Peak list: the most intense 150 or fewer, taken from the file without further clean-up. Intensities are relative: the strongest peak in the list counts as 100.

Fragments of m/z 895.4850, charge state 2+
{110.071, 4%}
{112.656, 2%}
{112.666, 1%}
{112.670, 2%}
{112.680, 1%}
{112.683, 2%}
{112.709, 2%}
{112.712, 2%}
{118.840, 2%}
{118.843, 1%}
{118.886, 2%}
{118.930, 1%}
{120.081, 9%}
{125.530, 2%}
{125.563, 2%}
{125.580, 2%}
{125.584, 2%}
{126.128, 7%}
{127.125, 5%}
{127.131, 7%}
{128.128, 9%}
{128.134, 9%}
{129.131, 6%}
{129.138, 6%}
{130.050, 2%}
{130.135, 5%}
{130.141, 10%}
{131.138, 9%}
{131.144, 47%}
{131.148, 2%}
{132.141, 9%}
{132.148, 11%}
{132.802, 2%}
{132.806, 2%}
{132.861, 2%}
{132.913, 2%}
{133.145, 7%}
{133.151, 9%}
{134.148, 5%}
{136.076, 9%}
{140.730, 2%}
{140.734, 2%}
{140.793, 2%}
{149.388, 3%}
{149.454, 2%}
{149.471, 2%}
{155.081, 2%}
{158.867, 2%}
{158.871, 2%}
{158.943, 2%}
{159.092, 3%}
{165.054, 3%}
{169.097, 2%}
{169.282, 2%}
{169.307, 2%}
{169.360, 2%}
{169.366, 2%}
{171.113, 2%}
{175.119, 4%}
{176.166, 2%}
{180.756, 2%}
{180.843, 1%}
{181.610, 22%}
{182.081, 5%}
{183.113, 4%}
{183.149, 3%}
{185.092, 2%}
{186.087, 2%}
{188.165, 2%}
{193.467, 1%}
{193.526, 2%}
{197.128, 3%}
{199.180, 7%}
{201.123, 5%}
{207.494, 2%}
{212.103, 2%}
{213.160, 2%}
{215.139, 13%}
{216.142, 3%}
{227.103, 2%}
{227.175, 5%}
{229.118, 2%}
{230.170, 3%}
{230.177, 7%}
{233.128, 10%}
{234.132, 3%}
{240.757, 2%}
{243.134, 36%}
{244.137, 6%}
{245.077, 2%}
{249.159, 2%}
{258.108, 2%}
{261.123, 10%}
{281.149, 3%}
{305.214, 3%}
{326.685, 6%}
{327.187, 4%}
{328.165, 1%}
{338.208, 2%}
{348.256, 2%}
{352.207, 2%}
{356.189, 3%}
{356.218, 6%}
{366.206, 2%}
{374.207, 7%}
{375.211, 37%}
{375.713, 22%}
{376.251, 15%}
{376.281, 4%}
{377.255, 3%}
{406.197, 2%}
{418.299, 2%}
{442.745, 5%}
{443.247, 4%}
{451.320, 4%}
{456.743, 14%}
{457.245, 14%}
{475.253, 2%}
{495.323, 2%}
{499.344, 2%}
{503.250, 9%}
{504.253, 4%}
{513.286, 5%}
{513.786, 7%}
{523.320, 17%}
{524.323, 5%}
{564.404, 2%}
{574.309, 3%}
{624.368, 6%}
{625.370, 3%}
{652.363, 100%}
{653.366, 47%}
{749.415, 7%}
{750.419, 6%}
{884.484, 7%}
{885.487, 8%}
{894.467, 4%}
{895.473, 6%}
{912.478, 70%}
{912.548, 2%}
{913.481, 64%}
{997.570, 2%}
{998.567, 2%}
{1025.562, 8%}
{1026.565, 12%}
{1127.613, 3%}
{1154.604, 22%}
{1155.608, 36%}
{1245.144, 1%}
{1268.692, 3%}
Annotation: 120.08 [imm(F)] | 126.13 [tag reporter] | 127.13 [tag reporter] | 127.13 [tag reporter] | 128.13 [tag reporter] | 128.13 [tag reporter] | 129.13 [tag reporter] | 129.14 [tag reporter] | 130.14 [tag reporter] | 130.14 [tag reporter] | 131.14 [tag reporter] | 131.14 [tag reporter] | 131.15 [tag reporter] | 132.14 [tag reporter] | 132.15 [tag reporter] | 133.15 [tag reporter] | 133.15 [tag reporter] | 134.15 [tag reporter] | 136.08 [imm(Y)] | 182.08 [y1] | 281.15 [y2] | 305.21 [tag ion] | 338.21 [int(LEI-H2O)] | 348.26 [a1] | 356.22 [int(LEI)] | 374.21 [int(PYL)] | 376.25 [b1] | 377.26 [b1 iso1] | 406.20 [int(YLE)] | 495.32 [a2] | 503.25 [int(EPYL)] | 504.25 [int(EPYL) iso1] | 523.32 [b2] | 524.32 [b2 iso1] | 624.37 [a3] | 625.37 [a3 iso1] | 652.36 [b3] | 653.37 [b3 iso1] | 749.42 [b4] | 750.42 [b4 iso1] | 884.48 [a5] | 912.48 [b5] | 913.48 [b5 iso1] | 997.57 [a6] | 1025.56 [b6] | 1154.60 [b7]
Leading candidate: [TMTpro]-AFEPYLEILEVY - 99%
Calculated mass: 1788.9510 Da
Bonds covered: 9 of 11
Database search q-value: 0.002
Source protein: Sphingosine-1-phosphate lyase 1 (SGPL1, O95470)
Measured neutral mass: 1788.955 Da

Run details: Taxonomy: Homo sapiens. Recorded for this sample: material: Merkel cell carcinoma cells. The proteins were cleaved with trypsin. Acquired on Orbitrap Eclipse with HCD.